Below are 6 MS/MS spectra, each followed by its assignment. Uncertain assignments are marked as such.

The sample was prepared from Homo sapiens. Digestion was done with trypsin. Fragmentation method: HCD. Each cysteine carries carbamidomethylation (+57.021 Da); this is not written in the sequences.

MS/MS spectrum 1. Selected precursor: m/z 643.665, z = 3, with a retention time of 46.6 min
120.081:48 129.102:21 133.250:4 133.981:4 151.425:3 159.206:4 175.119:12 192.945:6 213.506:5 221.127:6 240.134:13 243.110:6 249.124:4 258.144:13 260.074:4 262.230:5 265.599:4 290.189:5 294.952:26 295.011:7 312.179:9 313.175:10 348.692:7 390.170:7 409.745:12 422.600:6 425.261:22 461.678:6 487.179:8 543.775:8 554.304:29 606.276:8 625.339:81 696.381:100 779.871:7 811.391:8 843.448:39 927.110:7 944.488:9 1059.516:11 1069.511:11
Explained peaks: 175.119 (y1), 312.179 (y2), 425.261 (y3), 554.304 (y4), 625.339 (y5), 313.175 (y5++), 696.381 (y6), 348.692 (y6++), 843.448 (y7), 944.488 (y8), 1059.516 (y9), 779.871 (y13++), 258.144 (b3), 543.775 (b10++), 240.134 (b3-H2O), 1069.511 (b10-NH3), 221.127 (internal TF-CO), 243.110 (internal NQ), 249.124 (internal TF), 487.179 (internal NQED), 120.081 (imm. F)
Peptide matches:
  GSILKNQEDTFAAELHR: 99%
Monoisotopic mass: 1927.9752 Da
Bond coverage: 11 of 16
From protein: Gamma-tubulin complex component 4 (TUBGCP4, Q9UGJ1)
Protein's organism: Homo sapiens
Precursor neutral mass: 1927.973 Da

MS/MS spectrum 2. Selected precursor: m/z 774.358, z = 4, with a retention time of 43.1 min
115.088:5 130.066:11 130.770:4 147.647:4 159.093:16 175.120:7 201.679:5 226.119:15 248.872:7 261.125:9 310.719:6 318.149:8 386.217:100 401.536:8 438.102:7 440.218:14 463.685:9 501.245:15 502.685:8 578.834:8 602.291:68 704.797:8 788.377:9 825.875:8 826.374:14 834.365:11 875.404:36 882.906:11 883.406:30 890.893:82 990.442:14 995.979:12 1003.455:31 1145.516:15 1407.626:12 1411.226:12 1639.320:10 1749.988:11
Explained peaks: 175.120 (y1), 386.217 (y3), 501.245 (y4), 602.291 (y5), 788.377 (y6), 875.404 (y7), 990.442 (y8), 834.365 (b14++), 890.893 (b15++), 1003.455 (b17++), 1145.516 (b20-NH3++), 226.119 (internal PQ), 261.125 (internal PY), 440.218 (internal PQVD), 159.093 (imm. W)
Peptide matches:
  EVNHQNM[Oxidation]GMNVHPYIPQVDSWTDPNR: 45%
  EVNHQNMGM[Oxidation]NVHPYIPQVDSWTDPNR: 45%
From protein: Homeobox protein Hox-D10 (HOXD10, P28358)
Protein's organism: Homo sapiens
Precursor neutral mass: 3093.403 Da

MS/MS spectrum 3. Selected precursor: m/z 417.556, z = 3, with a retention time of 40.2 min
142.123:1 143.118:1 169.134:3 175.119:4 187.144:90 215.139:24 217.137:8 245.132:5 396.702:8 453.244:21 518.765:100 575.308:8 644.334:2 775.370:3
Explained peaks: 175.119 (y1), 396.702 (y6++), 453.244 (y7++), 518.765 (y8++), 575.308 (y9++), 215.139 (b2), 644.334 (y5-NH3), 775.370 (y6-NH3), 187.144 (a2), 217.137 (internal LM-CO), 245.132 (internal LM)
Peptide matches:
  TLMLMAQMRR: 99%
Monoisotopic mass: 1249.6457 Da
Bond coverage: 5 of 9
From protein: Interferon alpha-14 (IFNA14, P01570)
Protein's organism: Homo sapiens
Precursor neutral mass: 1249.646 Da

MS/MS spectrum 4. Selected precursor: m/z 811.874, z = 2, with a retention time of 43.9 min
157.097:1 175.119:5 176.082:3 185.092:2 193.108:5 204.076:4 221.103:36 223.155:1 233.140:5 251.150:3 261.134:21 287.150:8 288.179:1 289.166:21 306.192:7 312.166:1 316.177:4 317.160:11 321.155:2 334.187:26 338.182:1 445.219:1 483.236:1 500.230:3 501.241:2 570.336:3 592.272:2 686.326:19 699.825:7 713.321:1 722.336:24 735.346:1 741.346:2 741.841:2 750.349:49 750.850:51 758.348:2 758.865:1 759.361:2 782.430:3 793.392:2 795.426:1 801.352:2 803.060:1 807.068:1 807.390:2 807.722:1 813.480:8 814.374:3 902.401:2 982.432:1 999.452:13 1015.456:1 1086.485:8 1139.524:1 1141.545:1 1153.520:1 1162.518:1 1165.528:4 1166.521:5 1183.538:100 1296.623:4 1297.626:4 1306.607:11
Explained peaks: 175.119 (y1), 338.182 (y2), 686.326 (y5), 801.352 (y6), 902.401 (y7), 999.452 (y8), 500.230 (y8++), 1086.485 (y9), 1183.538 (y10), 592.272 (y10++), 1296.623 (y11), 321.155 (y2-NH3), 982.432 (y8-NH3), 1165.528 (y10-H2O), 1166.521 (y10-NH3), 1297.626 (y11 13C)
Peptide matches:
  [Acetyl]-M[Oxidation]HLPSPTDSNFYR: 90%
Monoisotopic mass: 1621.7195 Da
Bond coverage: 9 of 12
From protein: Epidermal growth factor receptor (EGFR, P00533)
Protein's organism: Homo sapiens
Precursor neutral mass: 1621.733 Da

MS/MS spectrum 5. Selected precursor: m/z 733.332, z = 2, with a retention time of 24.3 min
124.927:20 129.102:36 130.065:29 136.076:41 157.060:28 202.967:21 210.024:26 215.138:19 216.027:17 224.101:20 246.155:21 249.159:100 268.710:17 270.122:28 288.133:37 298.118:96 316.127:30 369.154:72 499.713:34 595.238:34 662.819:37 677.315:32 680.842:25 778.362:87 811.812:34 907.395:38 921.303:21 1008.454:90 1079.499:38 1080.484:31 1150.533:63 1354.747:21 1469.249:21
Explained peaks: 246.155 (y2), 677.315 (y6), 778.362 (y7), 907.395 (y8), 1008.454 (y9), 1079.499 (y10), 1150.533 (y11), 316.127 (b2), 298.118 (b2-H2O), 369.154 (b3-H2O), 288.133 (a2)
Peptide matches:
  EWAATETSSQQ[Deamidated]AR: 60%
  EWAATETSSQ[Deamidated]QAR: 35%
From protein: SH2 domain-containing protein 3C (SH2D3C, Q8N5H7)
Protein's organism: Homo sapiens
Precursor neutral mass: 1464.649 Da

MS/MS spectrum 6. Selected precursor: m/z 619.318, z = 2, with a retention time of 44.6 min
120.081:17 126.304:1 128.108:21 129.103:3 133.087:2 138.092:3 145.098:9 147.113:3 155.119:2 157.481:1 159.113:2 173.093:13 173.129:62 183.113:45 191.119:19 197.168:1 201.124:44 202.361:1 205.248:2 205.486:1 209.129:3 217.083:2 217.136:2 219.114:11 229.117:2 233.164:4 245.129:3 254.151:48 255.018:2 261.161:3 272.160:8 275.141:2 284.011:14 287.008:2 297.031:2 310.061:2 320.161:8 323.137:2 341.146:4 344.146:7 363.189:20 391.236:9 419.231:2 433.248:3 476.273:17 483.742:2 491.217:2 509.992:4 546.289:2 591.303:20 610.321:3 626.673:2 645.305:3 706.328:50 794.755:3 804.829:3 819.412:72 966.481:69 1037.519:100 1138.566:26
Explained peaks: 147.113 (y1), 363.189 (y3), 476.273 (y4), 591.303 (y5), 706.328 (y6), 819.412 (y7), 966.481 (y8), 483.742 (y8++), 1037.519 (y9), 1138.566 (y10), 201.124 (b2), 272.160 (b3), 419.231 (b4), 129.103 (y1-H2O), 183.113 (b2-H2O), 254.151 (b3-H2O), 173.129 (a2), 391.236 (a4), 610.321 (precursor-H2O++), 145.098 (internal TA-CO), 173.093 (internal TA), 191.119 (internal AF-CO), 217.083 (internal SQ[Deamidated]), 219.114 (internal AF), 229.117 (internal LD), 233.164 (internal FL-CO), 261.161 (internal FL), 320.161 (internal TAF), 344.146 (internal LDD), 433.248 (internal TAFL), 491.217 (internal FLDD), 120.081 (imm. F)
Peptide matches:
  VTAFLDDLSQ[Deamidated]K: 99%
Monoisotopic mass: 1236.6238 Da
Bond coverage: 9 of 10
From protein: Neurolysin, mitochondrial (NLN, Q9BYT8)
Protein's organism: Homo sapiens
Precursor neutral mass: 1236.621 Da